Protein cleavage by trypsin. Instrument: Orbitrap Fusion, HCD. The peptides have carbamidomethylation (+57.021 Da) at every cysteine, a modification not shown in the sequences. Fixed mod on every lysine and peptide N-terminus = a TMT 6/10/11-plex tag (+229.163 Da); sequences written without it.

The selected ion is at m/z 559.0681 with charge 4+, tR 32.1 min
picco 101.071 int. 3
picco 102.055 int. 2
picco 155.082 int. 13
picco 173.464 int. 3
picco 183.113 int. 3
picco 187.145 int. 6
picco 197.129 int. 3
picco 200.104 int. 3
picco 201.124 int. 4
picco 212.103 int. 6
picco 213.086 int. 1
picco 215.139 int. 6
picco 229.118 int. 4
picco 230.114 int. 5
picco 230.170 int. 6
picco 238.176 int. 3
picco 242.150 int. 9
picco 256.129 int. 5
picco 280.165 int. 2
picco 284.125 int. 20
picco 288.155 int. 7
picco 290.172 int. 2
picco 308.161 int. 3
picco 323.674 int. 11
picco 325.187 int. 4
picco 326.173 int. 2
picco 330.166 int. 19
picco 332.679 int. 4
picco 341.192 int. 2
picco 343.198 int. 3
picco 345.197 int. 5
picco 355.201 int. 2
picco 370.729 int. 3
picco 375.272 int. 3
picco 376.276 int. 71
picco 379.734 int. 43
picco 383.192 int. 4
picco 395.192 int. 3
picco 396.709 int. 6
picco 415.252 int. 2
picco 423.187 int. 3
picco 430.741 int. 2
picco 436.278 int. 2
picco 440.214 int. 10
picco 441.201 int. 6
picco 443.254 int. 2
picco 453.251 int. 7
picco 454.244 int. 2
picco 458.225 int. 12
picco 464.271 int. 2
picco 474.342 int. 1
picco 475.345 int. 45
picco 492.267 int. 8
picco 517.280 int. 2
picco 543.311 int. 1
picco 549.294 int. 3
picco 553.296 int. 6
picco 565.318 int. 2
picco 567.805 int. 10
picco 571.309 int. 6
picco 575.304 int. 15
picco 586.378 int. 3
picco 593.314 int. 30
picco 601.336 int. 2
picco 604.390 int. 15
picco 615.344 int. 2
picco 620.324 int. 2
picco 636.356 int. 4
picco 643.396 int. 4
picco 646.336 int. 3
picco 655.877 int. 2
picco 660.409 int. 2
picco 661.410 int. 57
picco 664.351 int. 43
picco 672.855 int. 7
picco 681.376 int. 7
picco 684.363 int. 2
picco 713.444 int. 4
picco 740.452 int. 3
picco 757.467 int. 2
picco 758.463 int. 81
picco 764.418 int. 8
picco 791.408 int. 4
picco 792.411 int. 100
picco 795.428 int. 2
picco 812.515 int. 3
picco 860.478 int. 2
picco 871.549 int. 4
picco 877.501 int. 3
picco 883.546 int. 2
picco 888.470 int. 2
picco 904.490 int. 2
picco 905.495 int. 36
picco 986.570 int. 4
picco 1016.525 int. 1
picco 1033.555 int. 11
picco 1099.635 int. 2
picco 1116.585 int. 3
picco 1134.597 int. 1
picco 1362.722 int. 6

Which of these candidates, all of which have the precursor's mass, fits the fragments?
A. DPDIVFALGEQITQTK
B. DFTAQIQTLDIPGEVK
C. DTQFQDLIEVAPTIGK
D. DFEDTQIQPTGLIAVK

It's B: DFTAQIQTLDIPGEVK.

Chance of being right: 99%
Peak assignments: [(376.276, "y1"), (475.345, "y2"), (238.176, "y2(2+)"), (604.390, "y3"), (661.410, "y4"), (758.463, "y5"), (379.734, "y5(2+)"), (871.549, "y6"), (436.278, "y6(2+)"), (986.570, "y7"), (345.197, "b1"), (492.267, "b2"), (593.314, "b3"), (664.351, "b4"), (792.411, "b5"), (905.495, "b6"), (1033.555, "b7"), (1134.597, "b8"), (1362.722, "b10"), (586.378, "y3-H2O"), (643.396, "y4-H2O"), (740.452, "y5-H2O"), (370.729, "y5-H2O(2+)"), (655.877, "y10-H2O(2+)"), (575.304, "b3-H2O"), (646.336, "b4-H2O"), (888.470, "b6-NH3"), (1016.525, "b7-NH3"), (1116.585, "b8-H2O"), (464.271, "a2"), (565.318, "a3"), (636.356, "a4"), (764.418, "a5"), (877.501, "a6"), (155.082, "internal PG"), (187.145, "internal TL-CO"), (197.129, "internal TL-H2O"), (200.104, "internal AQ"), (201.124, "internal LD-CO"), (212.103, "internal QT-H2O"), (215.139, "internal TL"), (229.118, "internal LD"), (230.114, "internal QT"), (242.150, "internal QI"), (284.125, "internal PGE"), (325.187, "internal IQT-H2O"), (326.173, "internal DIP"), (330.166, "internal TLD"), (343.198, "internal IQT"), (383.192, "internal DIPG"), (443.254, "internal TLDI"), (458.225, "internal QTLD"), (101.071, "Q immonium"), (102.055, "E immonium"), (230.170, "cleaved tag")]